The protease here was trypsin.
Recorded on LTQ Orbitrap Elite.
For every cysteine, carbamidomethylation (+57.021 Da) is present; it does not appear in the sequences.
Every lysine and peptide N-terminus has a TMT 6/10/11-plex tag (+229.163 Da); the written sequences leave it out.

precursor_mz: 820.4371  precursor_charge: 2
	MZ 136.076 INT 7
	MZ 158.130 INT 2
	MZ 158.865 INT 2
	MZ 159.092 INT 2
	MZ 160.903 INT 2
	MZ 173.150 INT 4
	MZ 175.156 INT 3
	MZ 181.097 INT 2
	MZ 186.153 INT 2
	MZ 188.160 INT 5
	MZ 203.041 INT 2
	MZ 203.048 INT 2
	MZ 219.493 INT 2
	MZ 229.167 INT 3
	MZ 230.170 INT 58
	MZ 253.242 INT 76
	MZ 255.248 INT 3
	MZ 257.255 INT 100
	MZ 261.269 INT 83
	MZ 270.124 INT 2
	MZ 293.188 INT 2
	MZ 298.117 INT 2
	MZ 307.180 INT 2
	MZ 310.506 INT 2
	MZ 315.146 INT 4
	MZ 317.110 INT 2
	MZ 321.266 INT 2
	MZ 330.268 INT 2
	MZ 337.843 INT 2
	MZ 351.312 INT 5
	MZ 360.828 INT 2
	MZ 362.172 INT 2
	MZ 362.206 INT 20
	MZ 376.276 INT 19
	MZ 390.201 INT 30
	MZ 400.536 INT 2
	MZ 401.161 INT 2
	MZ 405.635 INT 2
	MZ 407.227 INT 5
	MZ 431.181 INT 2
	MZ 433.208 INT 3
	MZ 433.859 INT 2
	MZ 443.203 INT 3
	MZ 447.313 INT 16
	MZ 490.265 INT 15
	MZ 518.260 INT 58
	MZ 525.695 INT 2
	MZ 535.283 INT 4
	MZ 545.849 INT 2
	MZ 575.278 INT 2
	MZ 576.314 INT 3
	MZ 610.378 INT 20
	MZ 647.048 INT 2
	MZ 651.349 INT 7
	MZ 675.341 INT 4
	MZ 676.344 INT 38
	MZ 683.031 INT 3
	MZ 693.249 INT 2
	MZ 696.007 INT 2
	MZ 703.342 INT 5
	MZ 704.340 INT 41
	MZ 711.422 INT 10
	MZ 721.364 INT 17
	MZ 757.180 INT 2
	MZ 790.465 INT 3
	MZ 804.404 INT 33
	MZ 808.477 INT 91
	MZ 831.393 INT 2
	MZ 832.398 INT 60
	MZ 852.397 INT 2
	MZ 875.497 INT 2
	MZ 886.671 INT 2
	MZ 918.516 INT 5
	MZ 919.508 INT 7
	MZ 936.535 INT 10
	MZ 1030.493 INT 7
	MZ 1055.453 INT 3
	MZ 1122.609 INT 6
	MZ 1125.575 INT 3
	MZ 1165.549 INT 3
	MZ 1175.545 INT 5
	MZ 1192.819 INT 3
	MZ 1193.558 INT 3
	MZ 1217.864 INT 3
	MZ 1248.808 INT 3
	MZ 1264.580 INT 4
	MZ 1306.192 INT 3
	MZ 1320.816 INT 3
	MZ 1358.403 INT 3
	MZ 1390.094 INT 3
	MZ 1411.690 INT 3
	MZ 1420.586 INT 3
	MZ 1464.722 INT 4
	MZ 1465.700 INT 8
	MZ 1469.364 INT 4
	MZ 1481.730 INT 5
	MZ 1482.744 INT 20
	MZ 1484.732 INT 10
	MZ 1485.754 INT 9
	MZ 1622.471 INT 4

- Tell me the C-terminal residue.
  Residue: lysine (K).

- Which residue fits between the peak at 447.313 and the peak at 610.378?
  The residue matching the gap of 163.065 is tyrosine (Y), residue mass 163.063.

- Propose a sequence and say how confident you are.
  CQWQPTYAK
Est. probability: 0.99

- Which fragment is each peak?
  808.477  y5
832.398  b4
230.170  tag ion
518.260  b2
704.340  b3
676.344  a3
804.404  a4
390.201  b1
362.206  a1
610.378  y3
376.276  y1
447.313  y2
490.265  a2
711.422  y4
936.535  y6
919.508  y6-NH3
136.076  imm. Y
1030.493  b6
1122.609  y7
918.516  y6-H2O
1175.545  b7-H2O
315.146  int(QW)
433.208  int(PTYA)
1193.558  b7
443.203  int(QWQ)
790.465  y5-H2O
362.172  int(PTY)
159.092  imm. W

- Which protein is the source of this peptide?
  Uncharacterized protein (MGAL_10B042003, A0A8B6BYF3), residues 43 to 51.

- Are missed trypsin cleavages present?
  No missed cleavages.

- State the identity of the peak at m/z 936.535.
  What appears at m/z 936.535 is y6, namely the last 6 residues (QPTYAK), charge 1+.

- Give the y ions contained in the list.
  y1, y2, y3, y4, y5, y6 and y7.